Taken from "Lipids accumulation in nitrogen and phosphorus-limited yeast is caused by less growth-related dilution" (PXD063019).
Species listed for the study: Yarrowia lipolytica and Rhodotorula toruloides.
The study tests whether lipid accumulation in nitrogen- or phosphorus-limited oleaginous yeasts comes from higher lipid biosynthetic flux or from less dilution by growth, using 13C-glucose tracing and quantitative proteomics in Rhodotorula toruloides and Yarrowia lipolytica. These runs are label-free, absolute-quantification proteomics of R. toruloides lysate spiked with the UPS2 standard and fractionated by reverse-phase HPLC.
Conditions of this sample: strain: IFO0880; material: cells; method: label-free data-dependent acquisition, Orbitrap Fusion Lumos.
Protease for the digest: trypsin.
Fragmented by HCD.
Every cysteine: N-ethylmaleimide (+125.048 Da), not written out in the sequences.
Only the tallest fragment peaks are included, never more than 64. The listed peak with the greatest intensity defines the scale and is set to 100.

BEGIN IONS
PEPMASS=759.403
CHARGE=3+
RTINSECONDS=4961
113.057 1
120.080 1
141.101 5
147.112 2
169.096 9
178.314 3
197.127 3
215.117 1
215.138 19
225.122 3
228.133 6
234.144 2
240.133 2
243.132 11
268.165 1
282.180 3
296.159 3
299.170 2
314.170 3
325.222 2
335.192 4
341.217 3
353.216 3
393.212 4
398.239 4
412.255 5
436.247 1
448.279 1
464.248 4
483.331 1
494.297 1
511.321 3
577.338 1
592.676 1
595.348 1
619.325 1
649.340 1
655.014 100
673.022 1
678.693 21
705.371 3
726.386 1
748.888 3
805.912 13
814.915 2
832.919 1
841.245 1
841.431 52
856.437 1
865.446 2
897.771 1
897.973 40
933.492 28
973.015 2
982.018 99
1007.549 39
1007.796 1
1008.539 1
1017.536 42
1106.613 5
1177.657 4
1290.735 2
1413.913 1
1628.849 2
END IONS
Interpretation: EIAPAIANSGVLREEMFITSK
Assignment confidence: almost certain
Formula: C100H166N26O32S
Calculated mass: 2275.1882 Da
Labelled peaks: imm. F (120.08), int(AP-CO) (141.10), y(1) (147.11), int(AP) (169.10), a(2) (215.14), b(2)-H2O (225.12), y(2) (234.14), int(APA) (240.13), b(2) (243.13), int(IAP) (282.18), b(3)-H2O (296.16), int(IAN) (299.17), b(3) (314.17), y(3) (335.19), int(IAPA) (353.22), b(4)-H2O (393.21), y(4) (448.28), b(5)-H2O (464.25), b(6)-H2O (577.34), b(6) (595.35), y(18)³⁺ (655.01), y(19)³⁺ (678.69), y(12)²⁺ (705.37), y(6) (726.39), y(13)²⁺ (748.89), y(14)²⁺ (805.91), b(16)-NH3²⁺ (832.92), b(16)²⁺ (841.43), y(16)²⁺ (897.97), y(17)²⁺ (933.49), y(18)-H2O²⁺ (973.02), y(18)²⁺ (982.02), y(19)-H2O²⁺ (1008.54), y(19)²⁺ (1017.54)
Likely interfering peptide: LNIAVPAYLSTLSR [z=2] - b(2) (228.13), b(3) (341.22), b(4) (412.26), b(5) (511.32), y(9) (1007.55), y(10) (1106.61), y(11) (1177.66), y(12) (1290.74)